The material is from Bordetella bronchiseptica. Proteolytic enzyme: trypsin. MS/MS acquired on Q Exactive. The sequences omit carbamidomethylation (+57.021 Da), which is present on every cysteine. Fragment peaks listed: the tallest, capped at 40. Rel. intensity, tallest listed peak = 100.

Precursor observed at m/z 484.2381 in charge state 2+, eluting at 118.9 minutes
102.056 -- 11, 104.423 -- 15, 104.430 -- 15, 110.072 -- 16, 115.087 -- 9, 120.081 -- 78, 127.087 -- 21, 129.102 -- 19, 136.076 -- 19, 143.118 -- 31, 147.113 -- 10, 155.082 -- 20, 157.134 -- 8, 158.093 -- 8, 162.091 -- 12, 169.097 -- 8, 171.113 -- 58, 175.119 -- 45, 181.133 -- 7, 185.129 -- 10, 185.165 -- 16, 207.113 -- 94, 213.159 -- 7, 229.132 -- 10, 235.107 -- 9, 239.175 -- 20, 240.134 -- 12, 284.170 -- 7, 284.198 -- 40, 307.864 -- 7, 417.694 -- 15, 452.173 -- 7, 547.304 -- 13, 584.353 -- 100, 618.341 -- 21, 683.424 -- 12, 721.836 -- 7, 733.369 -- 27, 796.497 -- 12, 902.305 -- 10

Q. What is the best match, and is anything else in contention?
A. SFDAGMLAR
P(correct): 98%
Not ruled out: none in contention

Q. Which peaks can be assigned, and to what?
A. 120.081 is immonium F, 158.093 is y1-NH3, 175.119 is y1, 207.113 is a2, 229.132 is y2-NH3, 235.107 is b2, 547.304 is y5, 618.341 is y6, 733.369 is y7

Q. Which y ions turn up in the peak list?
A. y1, y5, y6 and y7.

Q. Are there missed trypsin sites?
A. It has none.